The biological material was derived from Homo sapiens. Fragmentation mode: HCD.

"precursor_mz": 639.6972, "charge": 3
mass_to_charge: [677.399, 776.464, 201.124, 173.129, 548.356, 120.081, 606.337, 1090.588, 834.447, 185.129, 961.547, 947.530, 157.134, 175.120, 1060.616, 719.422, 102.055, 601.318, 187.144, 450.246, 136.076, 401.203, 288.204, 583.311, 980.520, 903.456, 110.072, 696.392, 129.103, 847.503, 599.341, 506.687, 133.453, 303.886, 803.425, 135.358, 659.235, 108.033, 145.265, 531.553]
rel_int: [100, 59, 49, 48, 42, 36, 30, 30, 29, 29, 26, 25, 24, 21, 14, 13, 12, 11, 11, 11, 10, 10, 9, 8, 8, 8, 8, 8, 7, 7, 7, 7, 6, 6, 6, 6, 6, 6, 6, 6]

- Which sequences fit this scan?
  SLLGTEIIENAVEFILR 99%

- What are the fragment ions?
  y1 +R = 175.12, y2 +L = 288.20, y4 +FI = 548.36, y5 +E = 677.40, y6 +V = 776.46, y7 +A = 847.50, y8 +N = 961.55, y9 +E = 1090.59, b2 +SL = 201.12, b6 = 601.32, b6-H2O = 583.31, b7-H2O = 696.39, a2 = 173.13, internal LGTE = 401.20, Imm-E = 102.06, Imm-F = 120.08

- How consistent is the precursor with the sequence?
  From the calculated m/z, 639.6946, an error of +4.1 ppm follows.

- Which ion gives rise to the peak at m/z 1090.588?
  The signal at m/z 1090.588 corresponds to y9, namely the last 9 residues (ENAVEFILR), charge 1+.

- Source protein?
  Uncharacterized protein C5orf46 (C5orf46, Q6UWT4), residues 50 to 66.